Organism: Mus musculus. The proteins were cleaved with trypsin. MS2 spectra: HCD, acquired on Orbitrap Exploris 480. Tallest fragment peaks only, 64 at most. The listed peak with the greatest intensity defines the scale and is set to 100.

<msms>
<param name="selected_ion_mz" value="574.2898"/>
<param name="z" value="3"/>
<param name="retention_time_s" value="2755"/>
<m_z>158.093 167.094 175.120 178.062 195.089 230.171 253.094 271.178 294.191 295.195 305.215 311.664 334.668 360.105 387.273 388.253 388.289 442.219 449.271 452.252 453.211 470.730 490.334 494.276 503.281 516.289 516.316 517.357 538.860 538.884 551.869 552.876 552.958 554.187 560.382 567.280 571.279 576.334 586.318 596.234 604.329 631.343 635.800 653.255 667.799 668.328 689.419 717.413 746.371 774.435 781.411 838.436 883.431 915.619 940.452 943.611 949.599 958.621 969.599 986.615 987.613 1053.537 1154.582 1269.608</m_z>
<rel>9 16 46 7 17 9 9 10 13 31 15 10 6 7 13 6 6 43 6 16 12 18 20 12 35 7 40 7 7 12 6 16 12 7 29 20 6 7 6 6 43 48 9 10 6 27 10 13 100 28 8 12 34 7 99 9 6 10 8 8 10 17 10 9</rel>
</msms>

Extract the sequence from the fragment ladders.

Taking the precursor at m/z 574.2898 with its charge of 3+, we get a neutral mass of 1719.848 Da.

For the y series, read from the C-terminus and start from water plus a proton (19.018):
y1 175.120: +156.102 = R
y3 387.273: +212.153 = a mass that would fit L/I + V
y4 516.316: +129.043 = E
y5 631.343: +115.027 = D
y6 746.371: +115.028 = D
y7 883.431: +137.060 = H
y8 940.452: +57.021 = G
y9 1053.537: +113.085 = L/I
y10 1154.582: +101.045 = T
y11 1269.608: +115.026 = D
How far from the last y ion to MH+? 451.25 = M(+15.99) with the terminal +304.21

Series: b; read from: N-terminus; start: a proton (1.007):
b1 452.252: +451.245 = M(+15.99) with the terminal +304.21
b2 567.280: +115.028 = D
b3 668.328: +101.048 = T
b4 781.411: +113.083 = L/I
b5 838.436: +57.025 = G

The steps fix [TMTpro]-M[Oxidation]DTLGHDDE<gap 212.153>R, where a mass stands for residues that they leave open. L = Leu or Ile.

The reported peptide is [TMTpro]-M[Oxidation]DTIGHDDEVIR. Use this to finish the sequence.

Gap 212.153 -> VI (212.152)
Whole peptide: calculated 1719.842 Da, measured 1719.848.

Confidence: secure, 99%
Peaks accounted for: 158.093 = y1-17, 167.094 = GH-28 internal, 175.120 = y1, 195.089 = GH internal, 253.094 = HD internal, 271.178 = y2-17, 305.215 = cleaved tag, 360.105 = DDE internal, 387.273 = y3, 442.219 = y7^2+, 452.252 = b1, 470.730 = y8^2+, 503.281 = b2-64, 516.316 = y4, 552.958 = precursor-64^3+, 567.280 = b2, 604.329 = b3-64, 631.343 = y5, 667.799 = b9^2+, 668.328 = b3, 717.413 = b4-64, 746.371 = y6, 774.435 = b5-64, 781.411 = b4, 838.436 = b5, 883.431 = y7, 940.452 = y8, 1053.537 = y9, 1154.582 = y10, 1269.608 = y11